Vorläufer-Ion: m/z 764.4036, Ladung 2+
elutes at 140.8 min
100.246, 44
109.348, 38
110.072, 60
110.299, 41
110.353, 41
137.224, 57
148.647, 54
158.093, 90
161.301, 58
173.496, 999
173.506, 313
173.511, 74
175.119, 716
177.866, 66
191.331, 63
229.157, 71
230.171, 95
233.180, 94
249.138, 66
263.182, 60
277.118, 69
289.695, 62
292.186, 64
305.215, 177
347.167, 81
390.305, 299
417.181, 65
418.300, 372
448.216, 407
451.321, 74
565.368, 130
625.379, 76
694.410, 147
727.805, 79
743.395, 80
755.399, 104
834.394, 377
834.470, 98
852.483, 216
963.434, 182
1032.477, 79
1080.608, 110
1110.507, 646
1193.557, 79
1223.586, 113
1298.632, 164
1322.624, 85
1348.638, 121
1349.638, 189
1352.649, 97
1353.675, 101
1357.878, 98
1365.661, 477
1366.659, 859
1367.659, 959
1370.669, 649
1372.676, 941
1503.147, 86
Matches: {"(+304.21)-LFEASVETGDR": "99%"}
Modifications: a TMTpro tag on the N-terminus
Protein match: Cytosol aminopeptidase (Lap3, Q9CPY7)
Residues: 418-428
Taxon: Mus musculus
Residues the ladder does not order: A4-S5, V6-E7, G9-D10
Assignments:
100.246, 44 (?)
109.348, 38 (?)
110.072, 60 (?)
110.299, 41 (?)
110.353, 41 (?)
137.224, 57 (?)
148.647, 54 (?)
158.093, 90 (y1-17)
161.301, 58 (?)
173.496, 999 (?)
173.506, 313 (?)
173.511, 74 (?)
175.119, 716 (y1)
177.866, 66 (?)
191.331, 63 (?)
229.157, 71 (?)
230.171, 95 (?)
233.180, 94 (?)
249.138, 66 (?)
263.182, 60 (?)
277.118, 69 (?)
289.695, 62 (?)
292.186, 64 (?)
305.215, 177 (tag ion)
347.167, 81 (y3)
390.305, 299 (a1)
417.181, 65 (?)
418.300, 372 (b1)
448.216, 407 (y4)
451.321, 74 (?)
565.368, 130 (b2)
625.379, 76 (?)
694.410, 147 (b3)
727.805, 79 (?)
743.395, 80 (?)
755.399, 104 (p-18(2+))
834.394, 377 (y8)
834.470, 98 (b5-18)
852.483, 216 (b5)
963.434, 182 (y9)
1032.477, 79 (?)
1080.608, 110 (?)
1110.507, 646 (y10)
1193.557, 79 (?)
1223.586, 113 (?)
1298.632, 164 (?)
1322.624, 85 (?)
1348.638, 121 (?)
1349.638, 189 (?)
1352.649, 97 (?)
1353.675, 101 (b10)
1357.878, 98 (?)
1365.661, 477 (?)
1366.659, 859 (?)
1367.659, 959 (?)
1370.669, 649 (?)
1372.676, 941 (?)
1503.147, 86 (?)

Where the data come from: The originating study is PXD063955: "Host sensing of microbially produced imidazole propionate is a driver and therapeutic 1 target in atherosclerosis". Taxonomy: Mus musculus. Protein digestion was performed with trypsin. The measurements used Orbitrap Fusion as the mass spectrometer and HCD for fragmentation.